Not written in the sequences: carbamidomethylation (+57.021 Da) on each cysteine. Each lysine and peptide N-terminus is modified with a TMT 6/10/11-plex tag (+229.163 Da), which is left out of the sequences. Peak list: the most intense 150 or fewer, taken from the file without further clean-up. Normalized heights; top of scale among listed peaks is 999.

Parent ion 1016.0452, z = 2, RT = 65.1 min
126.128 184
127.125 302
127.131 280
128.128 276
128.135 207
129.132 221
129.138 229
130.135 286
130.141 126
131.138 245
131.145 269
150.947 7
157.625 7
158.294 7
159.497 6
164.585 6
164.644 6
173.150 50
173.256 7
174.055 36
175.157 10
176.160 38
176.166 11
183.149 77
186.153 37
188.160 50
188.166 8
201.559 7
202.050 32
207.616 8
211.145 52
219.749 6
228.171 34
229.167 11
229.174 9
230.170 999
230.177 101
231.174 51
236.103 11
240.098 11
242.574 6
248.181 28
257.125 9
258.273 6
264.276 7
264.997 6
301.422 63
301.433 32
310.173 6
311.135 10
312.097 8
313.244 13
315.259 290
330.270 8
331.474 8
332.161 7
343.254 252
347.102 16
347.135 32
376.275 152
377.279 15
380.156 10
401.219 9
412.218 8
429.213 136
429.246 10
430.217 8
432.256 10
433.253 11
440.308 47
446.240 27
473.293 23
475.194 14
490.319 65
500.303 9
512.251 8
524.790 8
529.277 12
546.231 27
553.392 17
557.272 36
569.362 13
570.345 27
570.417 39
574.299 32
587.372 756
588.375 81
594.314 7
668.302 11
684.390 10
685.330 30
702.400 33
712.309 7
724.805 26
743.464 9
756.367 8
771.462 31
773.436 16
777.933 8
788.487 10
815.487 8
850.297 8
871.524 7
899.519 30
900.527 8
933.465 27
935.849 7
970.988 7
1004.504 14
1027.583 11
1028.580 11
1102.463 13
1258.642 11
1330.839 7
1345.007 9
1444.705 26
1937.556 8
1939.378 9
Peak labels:
y1	376.275
y2	490.319
y3	587.372
y4	702.400
y5	773.436
y6	933.465
y7	1004.504
b1	343.254
b2	440.308
b3	553.392
b4	771.462
b5	899.519
b6	1027.583
b8	1258.642
b10	1444.705
y2-NH3	473.293
y3-H2O	569.362
y3-NH3	570.345
y4-H2O	684.390
a1	315.259
a4	743.464
a5	871.524
int(PL-CO)	183.149
int(PL)	211.145
int(QQ)	257.125
int(LW(diox))	332.161
int(CAD)	347.102
int(W(diox)Q)	347.135
int(PLW(diox))	429.213
int(W(diox)QQ)	475.194
int(W(diox)QQA)	546.231
int(PLW(diox)Q)	557.272
int(PLW(diox)QQ)	685.330
int(PLW(diox)QQA)	756.367
intact tag	230.170
reporter ion	126.128
reporter ion	127.125
reporter ion	127.131
reporter ion	128.128
reporter ion	128.135
reporter ion	129.132
reporter ion	129.138
reporter ion	130.135
reporter ion	130.141
reporter ion	131.138
reporter ion	131.145
intact tag 13C	231.174
y1 13C	377.279
int(PLW(diox)) 13C	430.217
y3 13C	588.375
b5 13C	900.527
b6 13C	1028.580
Possible peptides: {"LPLW(diox)QQACADPNK": "90%"}
Modified residues: dioxidation on W4; Monoisotopic mass: 2030.0661 Da; Share of listed intensity explained: 85%; Bonds covered: 12 of 12; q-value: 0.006; From protein: BAR/IMD domain-containing adapter protein 2 (Baiap2, Q8BKX1); Taxon: Mus musculus

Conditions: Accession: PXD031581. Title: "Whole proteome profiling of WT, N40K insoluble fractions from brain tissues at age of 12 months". The sample analysed here came from Mus musculus. Experimental condition: run type: fraction series; material: hippocampus; time: 12 months of age; extract: RIPA-insoluble fraction (8 M urea, 2% SDS); tmt mix: wild type and N40K transgenic; fraction: 32. The peptides result from digestion with trypsin. The mass spectrometer used was Q Exactive HF, with HCD as the fragmentation method.